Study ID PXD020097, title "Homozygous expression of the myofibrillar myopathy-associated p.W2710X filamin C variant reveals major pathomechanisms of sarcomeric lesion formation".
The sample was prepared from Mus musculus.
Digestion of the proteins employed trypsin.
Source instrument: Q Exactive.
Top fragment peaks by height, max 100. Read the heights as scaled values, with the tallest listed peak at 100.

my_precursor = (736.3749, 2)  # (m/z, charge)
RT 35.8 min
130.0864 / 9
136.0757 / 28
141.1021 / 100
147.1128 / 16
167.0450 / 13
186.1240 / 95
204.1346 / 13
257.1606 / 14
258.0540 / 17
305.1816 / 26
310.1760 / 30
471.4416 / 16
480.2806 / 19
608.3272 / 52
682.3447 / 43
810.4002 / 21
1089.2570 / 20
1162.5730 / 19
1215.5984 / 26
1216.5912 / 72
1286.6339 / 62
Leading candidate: (cam)-KAYELQSDAVYK (75%); or K(cam)AYELQSDAVYK (15%)
Too few site-determining ions to place the modification firmly.
Source protein: Nebulin (Neb, A0A571BF58)
Residues: 4826-4837
Matched peaks for the first candidate: 130.0864 is y1-NH3; 136.0757 is imm Y; 147.1128 is y1; 186.1240 is b1; 257.1606 is b2; 310.1760 is y2; 480.2806 is y4; 682.3447 is y6; 810.4002 is y7; 1162.5730 is b10; 1215.5984 is y10; 1286.6339 is y11